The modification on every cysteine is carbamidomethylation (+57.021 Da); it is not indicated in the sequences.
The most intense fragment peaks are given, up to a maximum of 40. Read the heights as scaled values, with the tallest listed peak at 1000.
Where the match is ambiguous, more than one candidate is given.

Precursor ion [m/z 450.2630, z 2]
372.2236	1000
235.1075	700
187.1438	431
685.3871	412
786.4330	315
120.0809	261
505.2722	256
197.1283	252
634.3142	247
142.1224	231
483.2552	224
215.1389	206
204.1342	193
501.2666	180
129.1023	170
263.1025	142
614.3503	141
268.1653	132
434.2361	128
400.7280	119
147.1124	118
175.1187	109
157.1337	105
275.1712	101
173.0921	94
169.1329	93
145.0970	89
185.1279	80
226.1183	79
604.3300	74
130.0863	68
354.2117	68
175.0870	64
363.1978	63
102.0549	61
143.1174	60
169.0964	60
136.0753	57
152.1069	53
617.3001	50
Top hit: ITAIEPAGK
Chance of being right: 0.99
Chemical formula: C40H70N10O13; Monoisotopic mass: 898.5124 Da; Error: -1.0 ppm; Intensity explained: 63%; Neutral mass: 898.511 Da
Assigned peaks: [(102.0549, "imm E"), (129.1023, "y1-H2O"), (130.0863, "y1-NH3"), (145.0970, "int(TA-CO)"), (147.1124, "y1"), (157.1337, "int(AI-CO)"), (169.0964, "int(PA)"), (173.0921, "int(TA)"), (185.1279, "int(AI)"), (187.1438, "a2"), (197.1283, "b2-H2O"), (204.1342, "y2"), (215.1389, "b2"), (226.1183, "int(PAG)"), (268.1653, "b3-H2O"), (275.1712, "y3"), (354.2117, "y4-H2O"), (372.2236, "y4"), (483.2552, "y5-H2O"), (501.2666, "y5"), (614.3503, "y6"), (685.3871, "y7"), (786.4330, "y8")]
Likely interfering peptide: DFEAATSR/2 at m/z 448.71, with y1 175.1187, b2 263.1025, y3 363.1978, y4 434.2361, y5 505.2722, y6 634.3142

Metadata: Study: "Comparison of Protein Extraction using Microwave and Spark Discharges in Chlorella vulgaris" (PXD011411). The sample material stems from Chlorella vulgaris. Conditions of this sample: material: whole cells; treatment: spark discharge; extract: pellet; time: directly processed. Protease for the digest: trypsin. Instrument: Q Exactive; fragmentation: HCD.